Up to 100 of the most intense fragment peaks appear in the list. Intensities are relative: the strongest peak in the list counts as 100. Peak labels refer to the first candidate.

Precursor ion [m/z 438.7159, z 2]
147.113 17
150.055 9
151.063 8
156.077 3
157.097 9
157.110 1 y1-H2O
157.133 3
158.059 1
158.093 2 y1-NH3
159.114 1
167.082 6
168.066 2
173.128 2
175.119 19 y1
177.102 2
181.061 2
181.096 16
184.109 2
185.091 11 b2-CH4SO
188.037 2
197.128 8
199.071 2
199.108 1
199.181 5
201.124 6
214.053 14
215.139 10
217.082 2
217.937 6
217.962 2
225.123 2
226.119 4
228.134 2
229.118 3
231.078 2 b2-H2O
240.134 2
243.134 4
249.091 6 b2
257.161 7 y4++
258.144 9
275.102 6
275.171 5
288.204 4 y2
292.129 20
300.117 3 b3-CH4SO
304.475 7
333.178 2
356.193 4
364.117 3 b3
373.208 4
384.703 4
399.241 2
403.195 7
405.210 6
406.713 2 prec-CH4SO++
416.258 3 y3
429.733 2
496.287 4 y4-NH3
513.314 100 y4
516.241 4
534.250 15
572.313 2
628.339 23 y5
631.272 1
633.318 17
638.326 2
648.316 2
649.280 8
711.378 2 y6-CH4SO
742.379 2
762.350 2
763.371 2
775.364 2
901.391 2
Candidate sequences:
#1 TM[Oxidation]DPQLR: 0.99
Molecular formula: C35H61N11O13S; Explained intensity: 39%; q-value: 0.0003; From protein: Fatty acid synthase (FASN, P49327); Residues: 74-80; Neutral mass: 875.417 Da; Peptide ends: one end was not made by the enzyme

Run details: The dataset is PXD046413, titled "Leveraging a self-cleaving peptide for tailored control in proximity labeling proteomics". Material from Homo sapiens was analysed. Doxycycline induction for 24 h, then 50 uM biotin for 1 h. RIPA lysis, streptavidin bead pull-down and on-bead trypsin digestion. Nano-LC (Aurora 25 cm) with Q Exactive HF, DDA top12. Proteolytic enzyme: trypsin. Recorded on Q Exactive HF. Multiply charged fragments may be listed at their singly charged m/z, since the data were charge-deconvoluted.